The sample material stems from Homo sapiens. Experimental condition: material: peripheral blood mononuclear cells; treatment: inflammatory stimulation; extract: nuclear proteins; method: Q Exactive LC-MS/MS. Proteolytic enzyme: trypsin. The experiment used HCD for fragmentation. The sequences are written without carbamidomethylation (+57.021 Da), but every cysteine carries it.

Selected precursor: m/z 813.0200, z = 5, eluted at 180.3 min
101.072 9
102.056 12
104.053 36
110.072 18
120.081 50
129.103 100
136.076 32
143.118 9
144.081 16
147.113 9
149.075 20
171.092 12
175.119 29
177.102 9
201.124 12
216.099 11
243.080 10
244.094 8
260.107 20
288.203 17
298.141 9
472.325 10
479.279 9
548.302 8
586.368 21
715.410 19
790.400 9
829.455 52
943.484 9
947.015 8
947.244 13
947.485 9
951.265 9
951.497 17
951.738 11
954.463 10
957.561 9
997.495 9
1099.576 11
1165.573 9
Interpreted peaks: 175.119: y1, 288.203: y2, 472.325: y4, 586.368: y5, 715.410: y6, 829.455: y7, 479.279: y8++, 260.107: b2, 954.463: b23+++, 243.080: b2-NH3, 216.099: int NE-CO, 244.094: int NE, 101.072: imm Q, 102.056: imm E, 104.053: imm M, 120.081: imm F
Ranking:
* MQETFKEAERLQMDNELLRQQIEELKNENALLR picked at isotope +1 (0.90)
Calculated monoisotopic mass: 4059.0517 Da
Bonds covered: 9 of 32
From protein: Upstream stimulatory factor 2 (USF2, Q15853)
Location: 297-329
Observed mass: 4060.064 Da (M+1 peak)